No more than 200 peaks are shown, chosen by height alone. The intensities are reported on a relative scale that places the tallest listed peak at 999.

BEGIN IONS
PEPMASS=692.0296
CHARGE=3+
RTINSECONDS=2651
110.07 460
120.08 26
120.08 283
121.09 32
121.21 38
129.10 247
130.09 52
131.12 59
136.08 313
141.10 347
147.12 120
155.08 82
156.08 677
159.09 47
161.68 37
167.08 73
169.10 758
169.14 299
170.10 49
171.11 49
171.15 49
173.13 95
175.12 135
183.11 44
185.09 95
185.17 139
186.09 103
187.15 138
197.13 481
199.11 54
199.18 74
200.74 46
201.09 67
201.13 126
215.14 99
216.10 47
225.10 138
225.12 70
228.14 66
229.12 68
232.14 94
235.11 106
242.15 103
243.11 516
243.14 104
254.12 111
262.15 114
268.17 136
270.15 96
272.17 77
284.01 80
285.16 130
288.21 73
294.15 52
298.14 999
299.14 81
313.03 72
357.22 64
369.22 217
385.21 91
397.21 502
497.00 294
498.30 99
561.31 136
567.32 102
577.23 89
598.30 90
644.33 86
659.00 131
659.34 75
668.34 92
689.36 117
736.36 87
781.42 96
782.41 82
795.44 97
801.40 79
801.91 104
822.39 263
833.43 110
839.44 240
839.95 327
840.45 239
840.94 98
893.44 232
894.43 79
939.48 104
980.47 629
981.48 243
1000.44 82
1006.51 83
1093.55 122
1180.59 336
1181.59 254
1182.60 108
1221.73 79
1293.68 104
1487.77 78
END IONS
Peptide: VPAEPSSLLSLSASHNQLSH (near certain, 99%)
Mods: none
Formula: C89H144N26O31
Calculated monoisotopic mass: 2073.0491 Da
Error: +8.6 ppm
Cleavages seen: 13 of 19
Species: Homo sapiens
Peak labels:
- imm(H), 110.07
- y_1, 156.08
- a_2, 169.14
- b_2, 197.13
- y_2-H2O, 225.10
- y_2, 243.11
- b_3, 268.17
- int(PAE), 298.14
- int(PAE) 13C, 299.14
- a_4, 369.22
- int(PSSL), 385.21
- b_4, 397.21
- int(PSSLL), 498.30
- y_5, 598.30
- b_7, 668.34
- b_8, 781.42
- y_15-NH3²⁺, 782.41
- y_7, 822.39
- y_16²⁺, 839.44
- y_16²⁺ 13C, 839.95
- y_16²⁺ 13C2, 840.45
- y_8, 893.44
- y_18²⁺, 939.48
- y_9, 980.47
- y_9 13C, 981.48
- y_10, 1093.55
- y_11, 1180.59
- y_11 13C, 1181.59
- y_12, 1293.68

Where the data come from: Sample origin: Homo sapiens. Fragmented using HCD.